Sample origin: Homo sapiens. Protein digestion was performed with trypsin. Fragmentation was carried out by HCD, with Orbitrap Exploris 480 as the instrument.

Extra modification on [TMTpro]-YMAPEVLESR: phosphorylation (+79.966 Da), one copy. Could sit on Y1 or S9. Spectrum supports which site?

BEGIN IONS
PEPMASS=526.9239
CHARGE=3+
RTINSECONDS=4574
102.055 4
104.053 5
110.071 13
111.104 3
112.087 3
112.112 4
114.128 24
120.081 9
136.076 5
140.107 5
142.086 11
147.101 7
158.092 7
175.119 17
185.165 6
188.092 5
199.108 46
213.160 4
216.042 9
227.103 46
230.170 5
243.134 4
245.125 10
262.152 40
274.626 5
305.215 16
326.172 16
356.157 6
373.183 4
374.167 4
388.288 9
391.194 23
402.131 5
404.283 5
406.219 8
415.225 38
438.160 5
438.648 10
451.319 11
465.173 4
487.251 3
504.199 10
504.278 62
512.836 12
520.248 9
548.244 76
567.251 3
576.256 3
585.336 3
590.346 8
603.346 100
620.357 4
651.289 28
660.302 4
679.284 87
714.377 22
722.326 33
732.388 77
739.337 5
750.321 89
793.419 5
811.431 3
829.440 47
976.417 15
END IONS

Putting the modification on Y1 matches y5 at 603.346, b2 at 679.284 and b3 at 750.321; putting it on S9 does not. The peptide is [TMTpro]-Y[Phospho]MAPEVLESR; the site is Y1.

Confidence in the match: very strong, 99%
Peak annotations: 102.06 immonium E, 104.05 immonium M, 112.09 immonium R-NH3, 136.08 immonium Y, 158.09 y1-NH3, 175.12 y1, 185.17 internal VL-CO, 199.11 internal PE-CO, 213.16 internal VL, 216.04 immonium Y(ph), 227.10 internal PE, 243.13 internal LE, 245.13 y2-NH3, 262.15 y2, 305.22 tag ion, 326.17 internal PEV, 373.18 y3-H2O, 374.17 y3-NH3, 391.19 y3, 406.22 y7-H2O^2+, 415.23 y7^2+, 487.25 y4-NH3, 504.28 y4, 520.25 a1, 548.24 b1, 585.34 y5-H2O, 603.35 y5, 651.29 a2, 679.28 b2, 714.38 y6-H2O, 722.33 a3, 732.39 y6, 750.32 b3, 811.43 y7-H2O, 829.44 y7, 976.42 b5